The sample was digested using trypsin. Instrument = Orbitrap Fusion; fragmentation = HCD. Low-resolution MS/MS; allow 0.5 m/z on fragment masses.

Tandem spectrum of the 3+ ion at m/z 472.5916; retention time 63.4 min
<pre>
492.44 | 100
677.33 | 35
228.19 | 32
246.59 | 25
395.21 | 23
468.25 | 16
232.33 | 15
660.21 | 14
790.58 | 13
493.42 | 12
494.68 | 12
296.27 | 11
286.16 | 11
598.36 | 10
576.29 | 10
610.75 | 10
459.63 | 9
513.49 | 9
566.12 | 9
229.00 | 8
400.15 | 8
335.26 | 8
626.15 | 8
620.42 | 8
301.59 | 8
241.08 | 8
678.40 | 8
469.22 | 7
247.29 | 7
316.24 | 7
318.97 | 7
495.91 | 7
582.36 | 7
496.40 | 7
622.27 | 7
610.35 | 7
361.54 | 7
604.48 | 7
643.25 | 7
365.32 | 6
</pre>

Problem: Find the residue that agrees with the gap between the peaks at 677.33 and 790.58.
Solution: The gap comes to 113.25. The residue that fits is leucine or isoleucine (L/I), residue mass 113.08.

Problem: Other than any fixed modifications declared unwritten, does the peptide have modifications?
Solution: Nope.

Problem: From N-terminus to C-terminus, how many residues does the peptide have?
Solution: Its length is 13 residues.

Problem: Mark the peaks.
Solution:
| m/z | ion |
|---|---|
| 232.33 | y2 +GR |
| 395.21 | y3 +Y |
| 492.44 | y4 +P |
| 620.42 | y5 +Q |
| 677.33 | y6 +G |
| 790.58 | y7 +I |
| 228.19 | b2 +LN |
| 513.49 | b5 +LGD |
| 496.40 | b5-NH3 |
| 493.42 | y4 iso1 |
| 678.40 | y6 iso1 |

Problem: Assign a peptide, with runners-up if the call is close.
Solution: LNLGDLIGQPYGR
Confidence in the match: 0.99

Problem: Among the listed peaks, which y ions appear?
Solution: y2, y3, y4, y5, y6 and y7.

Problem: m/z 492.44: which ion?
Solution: The ion at m/z 492.44 is y4, corresponding to the last 4 residues (PYGR), charge 1+.

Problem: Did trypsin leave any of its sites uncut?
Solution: None present.

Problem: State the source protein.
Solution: Putative transferase At1g60990, chloroplastic (At1g60990, Q681Y3), residues 228 to 240; it is shared, with other genes numbering 2.